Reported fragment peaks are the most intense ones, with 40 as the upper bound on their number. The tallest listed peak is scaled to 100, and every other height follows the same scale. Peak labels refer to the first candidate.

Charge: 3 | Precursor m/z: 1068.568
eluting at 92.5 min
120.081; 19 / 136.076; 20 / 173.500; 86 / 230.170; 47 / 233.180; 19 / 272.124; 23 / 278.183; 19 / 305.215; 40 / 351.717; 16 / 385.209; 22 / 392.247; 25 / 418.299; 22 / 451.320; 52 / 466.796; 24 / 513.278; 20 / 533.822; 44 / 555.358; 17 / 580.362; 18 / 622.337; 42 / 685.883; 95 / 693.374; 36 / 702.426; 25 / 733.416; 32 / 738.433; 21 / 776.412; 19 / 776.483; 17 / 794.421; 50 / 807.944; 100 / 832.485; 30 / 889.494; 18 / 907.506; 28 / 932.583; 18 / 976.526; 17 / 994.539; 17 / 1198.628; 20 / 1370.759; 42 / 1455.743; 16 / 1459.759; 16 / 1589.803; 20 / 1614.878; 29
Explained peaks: y(1) (451.320); y(4) (776.483); y(5) (932.583); y(5)^2 (466.796); y(9) (1370.759); y(9)^2 (685.883); y(11) (1614.878); y(11)^2 (807.944); b(1) (392.247); b(3) (622.337); b(4) (693.374); b(5) (794.421); b(6) (907.506); b(7) (994.539); b(9) (1198.628); b(12) (1589.803); b(5)-H2O (776.412); b(6)-H2O (889.494); b(7)-H2O (976.526); Imm-F (120.081); Imm-Y (136.076); cleaved tag (305.215)
Best candidate: [TMTpro]-STEATLSFGYLDPFPPEDRPEVK[TMTpro]
P(correct): 98%
Modifications: a TMTpro tag on the N-terminus and a TMTpro tag on K23; Calculated mass: 3202.6683 Da; Intensity explained: 60%; Bonds covered: 12 of 22; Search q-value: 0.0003; From protein: Contactin-1 (Cntn1, Q63198); Protein's organism: Rattus norvegicus

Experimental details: Organism of origin: Rattus norvegicus. The sample: material: whole brain. The enzyme used for digestion was trypsin. Fragment spectra were generated by HCD and measured on Orbitrap Fusion.